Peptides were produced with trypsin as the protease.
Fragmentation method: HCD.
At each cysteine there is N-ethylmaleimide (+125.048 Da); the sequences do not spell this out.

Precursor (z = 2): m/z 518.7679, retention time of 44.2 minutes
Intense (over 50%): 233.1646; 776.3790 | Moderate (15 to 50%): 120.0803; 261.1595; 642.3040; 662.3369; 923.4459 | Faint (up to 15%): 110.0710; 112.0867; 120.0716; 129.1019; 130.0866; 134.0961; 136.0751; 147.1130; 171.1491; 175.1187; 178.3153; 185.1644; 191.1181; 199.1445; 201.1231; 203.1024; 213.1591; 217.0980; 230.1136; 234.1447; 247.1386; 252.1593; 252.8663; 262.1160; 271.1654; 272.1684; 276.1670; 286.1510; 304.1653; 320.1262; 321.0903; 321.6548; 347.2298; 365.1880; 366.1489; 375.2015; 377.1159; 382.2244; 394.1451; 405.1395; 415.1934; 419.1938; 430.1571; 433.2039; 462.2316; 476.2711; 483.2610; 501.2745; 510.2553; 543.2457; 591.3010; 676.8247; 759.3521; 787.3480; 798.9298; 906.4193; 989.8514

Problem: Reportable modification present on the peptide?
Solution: None.

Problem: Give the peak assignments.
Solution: y1 +K 147.1130; y2 +S 234.1447; y3 +I 347.2298; y4 +E 476.2711; y5 +D 591.3010; y6 +A 662.3369; y7 +N 776.3790; y8 +F 923.4459; y8++ 462.2316; b2 +LF 261.1595; b3 +N 375.2015; y1-H2O 129.1019; y1-NH3 130.0866; y7-NH3 759.3521; y8-NH3 906.4193; a2 233.1646; precursor-NH3++ 510.2553; int IS 201.1231; int NADE 430.1571; immonium F 120.0803

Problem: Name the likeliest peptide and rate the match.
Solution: LFNADEISK (0.99)

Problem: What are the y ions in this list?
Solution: y1, y2, y3, y4, y5, y6, y7 and y8.

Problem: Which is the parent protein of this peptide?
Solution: Transcription elongation factor SPT5 (RHTO0S_01e15126g, A0A061AG79, Rhodotorula toruloides), residues 410 to 418 (other genes whose proteins hold it: 1).

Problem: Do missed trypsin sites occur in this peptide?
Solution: Zero missed sites.

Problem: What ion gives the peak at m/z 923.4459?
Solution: You are looking at y8 at m/z 923.4459, which corresponds to the last 8 residues (FNADEISK), charge 1+.